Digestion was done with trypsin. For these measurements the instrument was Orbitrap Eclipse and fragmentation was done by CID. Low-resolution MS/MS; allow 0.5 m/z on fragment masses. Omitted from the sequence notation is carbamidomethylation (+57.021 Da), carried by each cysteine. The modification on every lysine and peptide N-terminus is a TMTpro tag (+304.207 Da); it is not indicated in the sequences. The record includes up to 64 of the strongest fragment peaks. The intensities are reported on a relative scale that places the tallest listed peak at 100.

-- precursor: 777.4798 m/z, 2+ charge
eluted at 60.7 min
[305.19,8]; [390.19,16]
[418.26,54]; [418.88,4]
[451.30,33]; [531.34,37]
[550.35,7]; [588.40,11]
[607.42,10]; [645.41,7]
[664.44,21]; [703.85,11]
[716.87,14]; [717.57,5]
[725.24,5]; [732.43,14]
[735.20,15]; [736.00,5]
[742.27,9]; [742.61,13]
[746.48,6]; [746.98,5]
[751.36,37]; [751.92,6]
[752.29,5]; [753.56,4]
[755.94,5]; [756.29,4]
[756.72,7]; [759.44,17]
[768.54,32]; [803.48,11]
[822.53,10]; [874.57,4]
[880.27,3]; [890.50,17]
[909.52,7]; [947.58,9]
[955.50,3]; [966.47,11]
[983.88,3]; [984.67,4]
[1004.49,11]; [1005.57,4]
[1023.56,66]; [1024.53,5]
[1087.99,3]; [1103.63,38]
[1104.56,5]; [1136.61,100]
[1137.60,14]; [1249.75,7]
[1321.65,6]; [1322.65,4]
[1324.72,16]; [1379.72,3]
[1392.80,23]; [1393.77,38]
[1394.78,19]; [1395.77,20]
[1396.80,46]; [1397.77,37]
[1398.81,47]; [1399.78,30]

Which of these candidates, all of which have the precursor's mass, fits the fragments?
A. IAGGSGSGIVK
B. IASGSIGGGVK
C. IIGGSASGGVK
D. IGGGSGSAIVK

C

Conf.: confident, 99%
What each peak is:
390.19 → a1
418.26 → b1
451.30 → y1
531.34 → b2
550.35 → y2
588.40 → b3
607.42 → y3
645.41 → b4
664.44 → y4
732.43 → b5
751.36 → y5
768.54 → prec-H2O++
803.48 → b6
822.53 → y6
890.50 → b7
909.52 → y7
947.58 → b8
966.47 → y8
1004.49 → b9
1023.56 → y9
1024.53 → y9 isotope
1103.63 → b10
1104.56 → b10 isotope
1136.61 → y10
1137.60 → y10 isotope